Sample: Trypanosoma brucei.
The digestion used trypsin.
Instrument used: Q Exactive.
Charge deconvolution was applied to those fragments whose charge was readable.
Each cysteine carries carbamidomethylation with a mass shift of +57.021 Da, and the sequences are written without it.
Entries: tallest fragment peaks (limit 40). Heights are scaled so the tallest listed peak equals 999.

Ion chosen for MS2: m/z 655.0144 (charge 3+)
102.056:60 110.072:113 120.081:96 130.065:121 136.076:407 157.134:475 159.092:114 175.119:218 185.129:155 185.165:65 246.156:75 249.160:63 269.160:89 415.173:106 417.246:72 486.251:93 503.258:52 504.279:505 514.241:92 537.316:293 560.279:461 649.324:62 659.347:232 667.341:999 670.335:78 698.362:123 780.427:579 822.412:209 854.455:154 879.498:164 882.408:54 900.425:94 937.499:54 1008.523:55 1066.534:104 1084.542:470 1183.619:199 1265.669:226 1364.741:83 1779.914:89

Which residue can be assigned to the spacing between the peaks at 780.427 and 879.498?
Observed difference: 99.071. Matching residue: valine (V). Residue mass: 99.068.

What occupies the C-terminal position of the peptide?
R (arginine).

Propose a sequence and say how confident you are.
ALGGYHVGVTEVLYSLER
Probability correct: 99%
Runners-up: none

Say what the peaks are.
  175.12 y1+ +R
  417.25 y3+ +LE
  504.28 y4+ +S
  667.34 y5+ +Y
  780.43 y6+ +L
  879.50 y7+ +V
  1265.67 y11+
  1364.74 y12+ +V
  185.13 b2+ +AL
  698.36 b7+
  854.46 b9+ +GV
  1084.54 b11+ +TE
  1183.62 b12+ +V
  649.32 y5-H2O+
  937.50 b10-H2O+
  1066.53 b11-H2O+
  157.13 a2+
  415.17 internal-GGYH
  102.06 Imm-E
  110.07 Imm-H
  136.08 Imm-Y

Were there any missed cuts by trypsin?
There are none.

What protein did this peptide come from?
Translocon-associated protein subunit beta (Tb06.26G9.690, Q587B6), residues 97 to 114.